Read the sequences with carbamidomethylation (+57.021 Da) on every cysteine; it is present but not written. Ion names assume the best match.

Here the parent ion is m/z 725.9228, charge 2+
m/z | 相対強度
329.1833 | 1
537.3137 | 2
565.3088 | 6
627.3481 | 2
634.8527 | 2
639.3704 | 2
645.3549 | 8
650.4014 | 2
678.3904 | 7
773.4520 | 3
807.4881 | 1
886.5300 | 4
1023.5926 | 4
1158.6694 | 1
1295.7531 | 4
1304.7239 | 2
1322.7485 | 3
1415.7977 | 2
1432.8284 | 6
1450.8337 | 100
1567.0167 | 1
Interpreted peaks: a6 (537.3137), b6 (565.3088), y6-H2O (627.3481), y12-NH3++ (639.3704), y6 (645.3549), a7 (650.4014), b7 (678.3904), y7 (773.4520), y8 (886.5300), y9 (1023.5926), b12-H2O (1158.6694), b13 (1304.7239), precursor (1450.8337)
Top candidate: GVGTLHLKPTATQK
Estimated probability: 0.90
Chemical formula: C64H111N19O19
Precursor mass error: +0.5 ppm
Share of listed intensity explained: 88%
Cleavages seen: 5 of 13
Protein's organism: Mus musculus
Measured neutral mass: 1449.831 Da
Stretches of unproven order: G1-L5, P9-Q13

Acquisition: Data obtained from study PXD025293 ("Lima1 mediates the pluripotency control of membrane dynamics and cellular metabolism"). This sample is of Mus musculus origin. Recorded for this sample: treatment: proximity-dependent biotinylation of Lima1 interactors; extract: anti-biotin antibody enrichment of biotinylated peptides. The peptides come from proteins digested with trypsin. Mass spectrometer used: timsTOF Pro. Where isotope peaks gave a fragment's charge, it was converted to its singly charged m/z.